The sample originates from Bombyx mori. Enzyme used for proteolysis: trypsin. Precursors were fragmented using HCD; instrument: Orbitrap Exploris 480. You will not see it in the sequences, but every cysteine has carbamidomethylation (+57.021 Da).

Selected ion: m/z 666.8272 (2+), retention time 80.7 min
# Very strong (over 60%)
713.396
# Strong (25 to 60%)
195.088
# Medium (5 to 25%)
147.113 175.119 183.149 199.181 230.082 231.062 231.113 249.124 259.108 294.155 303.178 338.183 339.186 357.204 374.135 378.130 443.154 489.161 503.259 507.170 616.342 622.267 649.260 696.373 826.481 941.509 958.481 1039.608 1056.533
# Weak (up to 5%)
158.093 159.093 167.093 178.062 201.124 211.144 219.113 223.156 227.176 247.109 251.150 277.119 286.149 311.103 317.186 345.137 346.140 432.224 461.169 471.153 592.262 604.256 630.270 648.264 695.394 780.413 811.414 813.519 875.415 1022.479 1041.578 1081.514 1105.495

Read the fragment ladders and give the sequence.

With a charge of 2+, the precursor at m/z 666.8272 amounts to 1331.640 Da as a neutral molecule.

y ladder from the C-terminus, baseline water + proton = 19.018:
y1 175.119: +156.101 = R
y2 303.178: +128.059 = Q
y3 432.224: +129.046 = E
y4 503.259: +71.035 = A
y5 616.342: +113.083 = L/I
y6 713.396: +97.054 = P
y7 826.481: +113.085 = L/I
y8 941.509: +115.028 = D
y9 1056.533: +115.024 = D
Final y -> MH+: 276.11 = a gap that may be E + F (this step gives no order)

From the N-terminus, the b series, with one proton (1.007) as its origin:
b2 277.119: +276.112 = a gap that may be E + F (this step gives no order)
b4 507.170: +230.051 = a gap consistent with D + D

What the steps support is (276.112 Da)DDLPLAEQR; they leave the rest open. Read L as L or I.

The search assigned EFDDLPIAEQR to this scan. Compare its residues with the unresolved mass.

The gap of 276.112 is EF, calculated 276.111.
The whole peptide comes to 1331.636 Da, against 1331.640 measured.

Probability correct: 0.99
Matched peaks: y1-NH3 = 158.093, y1 = 175.119, int LP-CO = 183.149, int LP = 211.144, int DD = 231.062, a2 = 249.124, b2-H2O = 259.108, b2 = 277.119, y2-NH3 = 286.149, y2 = 303.178, y6²⁺ = 357.204, b3-H2O = 374.135, int FDD = 378.130, y3 = 432.224, b4-H2O = 489.161, y4 = 503.259, b4 = 507.170, y5 = 616.342, y6-NH3 = 696.373, y6 = 713.396, y7 = 826.481, y8 = 941.509, y9 = 1056.533